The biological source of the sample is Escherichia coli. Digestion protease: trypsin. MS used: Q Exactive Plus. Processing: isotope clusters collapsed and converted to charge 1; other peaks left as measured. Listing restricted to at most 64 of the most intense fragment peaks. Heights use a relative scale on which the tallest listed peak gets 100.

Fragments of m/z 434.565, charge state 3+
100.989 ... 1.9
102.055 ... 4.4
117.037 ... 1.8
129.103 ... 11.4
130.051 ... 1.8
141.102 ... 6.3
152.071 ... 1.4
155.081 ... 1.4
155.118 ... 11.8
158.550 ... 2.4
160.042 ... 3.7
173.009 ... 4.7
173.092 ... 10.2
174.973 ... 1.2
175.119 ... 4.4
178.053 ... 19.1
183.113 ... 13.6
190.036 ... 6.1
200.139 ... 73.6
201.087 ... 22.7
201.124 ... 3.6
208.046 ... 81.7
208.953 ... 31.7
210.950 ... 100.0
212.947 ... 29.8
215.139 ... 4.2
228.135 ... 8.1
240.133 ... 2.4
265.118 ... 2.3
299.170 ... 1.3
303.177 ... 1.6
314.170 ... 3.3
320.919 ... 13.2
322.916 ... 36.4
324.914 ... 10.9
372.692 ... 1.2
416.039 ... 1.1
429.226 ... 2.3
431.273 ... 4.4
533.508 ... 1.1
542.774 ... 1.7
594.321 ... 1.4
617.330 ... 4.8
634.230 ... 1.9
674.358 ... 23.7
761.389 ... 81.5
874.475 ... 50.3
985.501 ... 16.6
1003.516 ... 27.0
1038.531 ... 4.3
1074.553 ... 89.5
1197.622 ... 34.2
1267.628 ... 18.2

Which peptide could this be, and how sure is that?
NIAELSGGEKQR, high

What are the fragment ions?
102.055 E immonium, 173.092 int AE-CO, 175.119 y1, 183.113 int LS-H2O, 200.139 a2, 201.087 int AE, 201.124 int LS, 228.135 b2, 299.170 b3, 303.177 y2, 314.170 int IAE, 429.226 y8-NH3++, 431.273 y3, 594.321 y11++, 617.330 y5, 674.358 y6, 761.389 y7, 874.475 y8, 985.501 y9-H2O, 1003.516 y9, 1074.553 y10

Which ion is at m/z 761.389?
At m/z 761.389 the ion is y7, which denotes the last 7 residues (SGGEKQR), charge 1+.